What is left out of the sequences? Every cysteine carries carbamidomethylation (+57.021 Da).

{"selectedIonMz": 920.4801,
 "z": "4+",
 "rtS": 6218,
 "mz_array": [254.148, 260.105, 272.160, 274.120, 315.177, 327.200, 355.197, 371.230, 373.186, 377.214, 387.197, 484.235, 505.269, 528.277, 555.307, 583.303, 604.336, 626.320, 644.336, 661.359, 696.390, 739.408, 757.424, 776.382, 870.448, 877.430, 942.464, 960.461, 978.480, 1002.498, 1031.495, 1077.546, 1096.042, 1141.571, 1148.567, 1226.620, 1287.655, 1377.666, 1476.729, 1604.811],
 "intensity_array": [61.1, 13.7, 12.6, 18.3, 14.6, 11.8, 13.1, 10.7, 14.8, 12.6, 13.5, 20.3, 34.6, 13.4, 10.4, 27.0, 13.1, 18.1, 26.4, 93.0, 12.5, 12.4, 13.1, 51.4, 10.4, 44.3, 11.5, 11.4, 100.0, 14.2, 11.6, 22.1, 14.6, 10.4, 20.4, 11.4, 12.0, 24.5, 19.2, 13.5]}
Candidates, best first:
1. ATVVCLISDFSPSGLEVIWKVNDAVTTDGVQTTR	strong, 90%
Molecular formula: C161H260N42O54S
Monoisotopic mass: 3677.8611 Da
Precursor mass error: +8.2 ppm
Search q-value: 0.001
Stretches of unproven order: A1-V3, C5-L6, S8-S13, G14-W19, V21-A24, T32-R34
Ion assignments: 377.214 y3, 505.269 y4, 604.336 y5, 661.359 y6, 776.382 y7, 877.430 y8, 978.480 y9, 1077.546 y10, 1476.729 y14, 1604.811 y15, 272.160 b3, 371.230 b4, 644.336 b6, 757.424 b7, 1377.666 b13, 960.461 y9-H2O, 254.148 b3-H2O, 626.320 b6-H2O, 739.408 b7-H2O, 260.105 int. VC, 274.120 int. CL, 315.177 int. WK, 355.197 int. PSGL, 373.186 int. VCL, 484.235 int. PSGLE, 528.277 int. EVIW, 583.303 int. PSGLEV

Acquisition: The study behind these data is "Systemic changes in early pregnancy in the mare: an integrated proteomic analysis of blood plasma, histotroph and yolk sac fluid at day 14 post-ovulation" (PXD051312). Species sampled: Equus caballus. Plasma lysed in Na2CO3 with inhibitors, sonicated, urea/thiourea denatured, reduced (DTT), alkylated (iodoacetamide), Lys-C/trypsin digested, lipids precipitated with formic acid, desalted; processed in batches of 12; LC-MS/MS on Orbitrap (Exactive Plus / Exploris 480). The sample: health: non-pregnant; time: day 14 post-ovulation. Protease for the digest: trypsin. How were the ions fragmented? By HCD.